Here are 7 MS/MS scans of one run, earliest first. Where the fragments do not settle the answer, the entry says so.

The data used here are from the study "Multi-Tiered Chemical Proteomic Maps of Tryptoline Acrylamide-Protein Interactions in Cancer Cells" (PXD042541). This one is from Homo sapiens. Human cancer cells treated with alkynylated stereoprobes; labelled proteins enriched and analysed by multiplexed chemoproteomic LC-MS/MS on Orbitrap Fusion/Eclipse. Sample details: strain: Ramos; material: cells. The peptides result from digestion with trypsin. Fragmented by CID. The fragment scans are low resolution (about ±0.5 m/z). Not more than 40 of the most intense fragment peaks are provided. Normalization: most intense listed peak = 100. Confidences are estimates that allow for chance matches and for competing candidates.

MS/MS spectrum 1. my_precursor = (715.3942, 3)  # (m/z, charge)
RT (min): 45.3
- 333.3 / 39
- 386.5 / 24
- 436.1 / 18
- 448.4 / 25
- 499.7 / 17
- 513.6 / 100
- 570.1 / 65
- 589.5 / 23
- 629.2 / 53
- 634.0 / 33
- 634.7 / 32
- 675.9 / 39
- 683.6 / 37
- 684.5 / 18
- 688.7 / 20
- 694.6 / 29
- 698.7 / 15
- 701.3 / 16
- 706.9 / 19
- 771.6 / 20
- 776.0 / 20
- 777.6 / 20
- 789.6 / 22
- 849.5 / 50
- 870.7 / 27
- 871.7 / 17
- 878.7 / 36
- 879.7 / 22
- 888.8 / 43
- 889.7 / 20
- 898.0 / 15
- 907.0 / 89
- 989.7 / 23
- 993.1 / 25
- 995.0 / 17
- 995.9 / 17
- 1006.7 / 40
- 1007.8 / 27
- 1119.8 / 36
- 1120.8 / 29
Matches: {"[TMTpro]-GQVVTVHLQTSLEN[Deamidated]GTR": "strong"}
Formula: C85[13C]7H155N25[15N]2O31; Calculated mass: 2143.1558 Da; Explained intensity: 59%; Bond coverage: 10 of 16; Protein match: Peptidyl-prolyl cis-trans isomerase FKBP8 (FKBP8, Q14318); Location: 120-136; Species: Homo sapiens; Measured neutral mass: 2143.161 Da
Interpreted peaks:
y3 333.3
y4 448.4
b7++ 513.6
b8++ 570.1
b3 589.5
y11++ 629.2
b9++ 634.0
b4 688.7
b5-H2O 771.6
y7 777.6
b5 789.6
b13++ 849.5
b6-H2O 870.7
y8 878.7
y8 isotope 879.7
b6 888.8
b6 isotope 889.7
y9 1006.7
y10 1119.8
y10 isotope 1120.8

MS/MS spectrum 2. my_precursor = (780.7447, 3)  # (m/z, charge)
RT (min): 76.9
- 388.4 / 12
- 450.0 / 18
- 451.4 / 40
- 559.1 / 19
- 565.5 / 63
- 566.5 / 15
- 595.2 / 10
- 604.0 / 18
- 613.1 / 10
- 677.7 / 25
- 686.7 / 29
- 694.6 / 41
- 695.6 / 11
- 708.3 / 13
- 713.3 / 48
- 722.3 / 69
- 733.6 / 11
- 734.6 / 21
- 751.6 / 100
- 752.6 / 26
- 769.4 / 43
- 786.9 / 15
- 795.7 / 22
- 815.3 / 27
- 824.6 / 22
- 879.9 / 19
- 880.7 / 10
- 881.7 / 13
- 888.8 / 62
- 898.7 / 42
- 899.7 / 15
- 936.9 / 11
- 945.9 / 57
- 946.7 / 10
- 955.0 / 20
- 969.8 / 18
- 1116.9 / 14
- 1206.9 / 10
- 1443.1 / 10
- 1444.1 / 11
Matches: {"NHTLALTETGSVFAFGENK[TMTpro]": "very strong"}
Formula: C98[13C]7H163N25[15N]2O33; Calculated mass: 2339.2082 Da; Explained intensity: 74%; Bond coverage: 6 of 18; Protein match: Protein RCC2 (RCC2, Q9P258); Location: 212-230; Species: Homo sapiens; Measured neutral mass: 2339.212 Da
Interpreted peaks:
y5++ 450.0
y1 451.4
y7++ 559.1
y2 565.5
y2 isotope 566.5
b12-H2O++ 604.0
b12++ 613.1
b13-H2O++ 677.7
b13++ 686.7
y3 694.6
y3 isotope 695.6
b14-H2O++ 713.3
b14++ 722.3
b7-H2O or y4-H2O 733.6
b7-NH3 or y4-NH3 734.6
y4 or b7 751.6
y12++ or b15++ 795.7
y5-NH3 881.7
b17++ 888.8
y5 898.7
y5 isotope 899.7
b18++ 945.9
y6 969.8
y7 1116.9

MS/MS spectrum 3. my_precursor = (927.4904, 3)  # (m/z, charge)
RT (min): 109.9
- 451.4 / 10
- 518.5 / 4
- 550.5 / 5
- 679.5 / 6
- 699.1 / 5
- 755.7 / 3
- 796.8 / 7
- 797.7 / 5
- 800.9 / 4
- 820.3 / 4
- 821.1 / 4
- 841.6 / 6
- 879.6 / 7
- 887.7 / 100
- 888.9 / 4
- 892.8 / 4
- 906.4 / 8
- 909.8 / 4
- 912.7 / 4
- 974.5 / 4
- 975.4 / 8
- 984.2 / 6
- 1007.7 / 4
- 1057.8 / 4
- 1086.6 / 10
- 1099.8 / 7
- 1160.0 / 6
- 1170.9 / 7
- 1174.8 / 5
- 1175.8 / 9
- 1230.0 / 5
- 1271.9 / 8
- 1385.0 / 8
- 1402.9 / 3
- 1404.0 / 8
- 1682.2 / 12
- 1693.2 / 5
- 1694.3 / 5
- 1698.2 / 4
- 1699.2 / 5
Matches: {"YEGLM[Oxidation]GK[TMTpro]PSILTYQYAEDLIR": "strong"}
Formula: C120[13C]7H199N27[15N]2O38S; Calculated mass: 2779.4427 Da; Explained intensity: 59%; Bond coverage: 9 of 20; Protein match: Haloacid dehalogenase-like hydrolase domain-containing 5 (HDHD5, Q9BXW7); Location: 273-293; Species: Homo sapiens; Measured neutral mass: 2779.449 Da
Interpreted peaks:
b7++ 550.5
b10++ 699.1
b11++ 755.7
y14++ 841.6
y7 879.6
b13++ 887.7
y8 1007.7
y15++ 1057.8
y16++ 1086.6
b7 1099.8
y17++ 1160.0
y9 1170.9
y10 1271.9
y11 1385.0
y14 1682.2

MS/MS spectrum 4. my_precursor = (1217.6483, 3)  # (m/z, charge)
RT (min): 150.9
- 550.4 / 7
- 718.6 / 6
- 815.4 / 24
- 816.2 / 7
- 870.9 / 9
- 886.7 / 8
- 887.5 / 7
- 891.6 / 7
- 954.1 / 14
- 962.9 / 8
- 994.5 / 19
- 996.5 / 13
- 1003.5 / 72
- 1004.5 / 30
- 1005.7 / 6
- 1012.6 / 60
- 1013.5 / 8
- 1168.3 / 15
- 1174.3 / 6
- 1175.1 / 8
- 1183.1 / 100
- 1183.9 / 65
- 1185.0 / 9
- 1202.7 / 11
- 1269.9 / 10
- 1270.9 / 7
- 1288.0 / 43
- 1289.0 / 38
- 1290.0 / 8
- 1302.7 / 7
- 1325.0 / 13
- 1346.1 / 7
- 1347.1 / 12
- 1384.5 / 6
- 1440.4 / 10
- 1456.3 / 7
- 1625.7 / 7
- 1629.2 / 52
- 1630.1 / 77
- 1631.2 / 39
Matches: {"LDDK[TMTpro]DLPSVPPLELSVPADYPAQSPLWIDR": "weak"}
Measured neutral mass: 3649.923 Da
Interpreted peaks:
y14++ 815.4
y7 886.7
b5 891.6
b15++ 962.9
b16-H2O++ 1003.5
b16++ 1012.6
b9-H2O 1269.9
b9 1288.0
b9 isotope 1289.0
y11 1346.1
y14 1629.2

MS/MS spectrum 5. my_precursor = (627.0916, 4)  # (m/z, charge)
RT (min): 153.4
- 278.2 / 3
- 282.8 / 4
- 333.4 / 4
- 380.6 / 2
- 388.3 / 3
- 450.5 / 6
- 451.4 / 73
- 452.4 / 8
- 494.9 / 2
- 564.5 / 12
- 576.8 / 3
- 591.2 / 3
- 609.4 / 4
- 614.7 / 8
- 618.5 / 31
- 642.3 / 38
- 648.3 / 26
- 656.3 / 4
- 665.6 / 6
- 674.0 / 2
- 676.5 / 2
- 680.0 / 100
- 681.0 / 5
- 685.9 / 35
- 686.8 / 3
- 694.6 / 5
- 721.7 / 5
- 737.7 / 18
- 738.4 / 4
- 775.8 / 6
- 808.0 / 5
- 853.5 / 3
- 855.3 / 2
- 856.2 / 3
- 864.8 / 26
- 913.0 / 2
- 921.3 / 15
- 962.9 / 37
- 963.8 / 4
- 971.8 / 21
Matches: {"YNEDLELEDAIHTAILTLK[TMTpro]": "strong"}
Formula: C106[13C]7H182N24[15N]2O37; Calculated mass: 2504.3335 Da; Explained intensity: 44%; Bond coverage: 7 of 18; Protein match: Proteasome subunit alpha type-2 (PSMA2, P25787); Location: 178-196; Species: Homo sapiens; Measured neutral mass: 2504.337 Da
Interpreted peaks:
b2 278.2
y2++ 282.8
y3++ 333.4
y1 451.4
y1 isotope 452.4
y2 564.5
y3 665.6
y17-H2O+++ 737.7
b14++ 808.0
b15++ 864.8
b16++ 921.3
y6 962.9
y6 isotope 963.8
b17++ 971.8

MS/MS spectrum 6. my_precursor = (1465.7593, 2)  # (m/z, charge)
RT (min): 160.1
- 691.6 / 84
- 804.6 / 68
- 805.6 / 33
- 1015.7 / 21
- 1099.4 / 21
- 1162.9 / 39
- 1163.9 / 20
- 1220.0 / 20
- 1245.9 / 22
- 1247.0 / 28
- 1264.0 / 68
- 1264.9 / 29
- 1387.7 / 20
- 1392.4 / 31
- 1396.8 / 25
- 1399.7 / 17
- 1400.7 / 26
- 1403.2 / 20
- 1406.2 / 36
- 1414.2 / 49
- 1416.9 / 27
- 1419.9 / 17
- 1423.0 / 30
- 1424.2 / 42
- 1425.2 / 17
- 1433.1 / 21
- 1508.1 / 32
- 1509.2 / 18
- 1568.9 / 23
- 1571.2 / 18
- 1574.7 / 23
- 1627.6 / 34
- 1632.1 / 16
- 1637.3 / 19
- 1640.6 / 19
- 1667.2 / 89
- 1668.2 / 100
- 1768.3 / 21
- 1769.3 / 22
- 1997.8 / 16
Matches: {"[TMTpro]-SLADLPNFTPFPDEWTVEDK[TMTpro] isolated at M+1": "moderate"}
Measured neutral mass: 2929.504 Da (M+1 peak)
Interpreted peaks:
b4 691.6
b5 804.6
b5 isotope 805.6
b7 1015.7
b8 1162.9
b8 isotope 1163.9
b9-H2O 1245.9
b9-NH3 1247.0
b9 1264.0
b9 isotope 1264.9
y9 1423.0
b11 1508.1
b11 isotope 1509.2
y11 1667.2
y11 isotope 1668.2
y12 1768.3
y12 isotope 1769.3

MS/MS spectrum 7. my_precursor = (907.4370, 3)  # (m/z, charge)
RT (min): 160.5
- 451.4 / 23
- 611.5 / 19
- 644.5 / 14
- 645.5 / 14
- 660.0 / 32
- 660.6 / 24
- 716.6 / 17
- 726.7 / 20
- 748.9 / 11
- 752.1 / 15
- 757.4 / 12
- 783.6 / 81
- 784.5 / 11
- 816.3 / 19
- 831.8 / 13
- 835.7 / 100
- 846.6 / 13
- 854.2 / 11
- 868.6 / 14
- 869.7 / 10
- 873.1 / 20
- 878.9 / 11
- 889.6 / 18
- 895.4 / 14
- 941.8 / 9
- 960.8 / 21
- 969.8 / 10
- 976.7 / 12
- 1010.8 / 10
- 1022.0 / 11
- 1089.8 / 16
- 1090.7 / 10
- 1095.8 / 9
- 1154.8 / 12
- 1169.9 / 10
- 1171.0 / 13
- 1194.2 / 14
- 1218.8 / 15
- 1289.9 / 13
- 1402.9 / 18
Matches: {"NLQTC[Carbamidomethyl]MEVLEALYDGSLGDC[Carbamidomethyl]K[TMTpro]": "strong"}
Formula: C108[13C]7H187N27[15N]2O40S3; Calculated mass: 2719.2828 Da; Explained intensity: 48%; Bond coverage: 9 of 20; Protein match: N-alpha-acetyltransferase 15, NatA auxiliary subunit (NAA15, Q9BXJ9); Location: 798-818; Species: Homo sapiens; Measured neutral mass: 2719.289 Da
Interpreted peaks:
y1 451.4
y2 611.5
y9++ 660.0
y10++ 716.6
y3 726.7
y11++ 752.1
y4 783.6
y4 isotope 784.5
y13++ 873.1
b17-H2O++ 960.8
b17++ 969.8
b8 976.7
b9 1089.8
b9 isotope 1090.7
b10 1218.8
b11 1289.9
b12 1402.9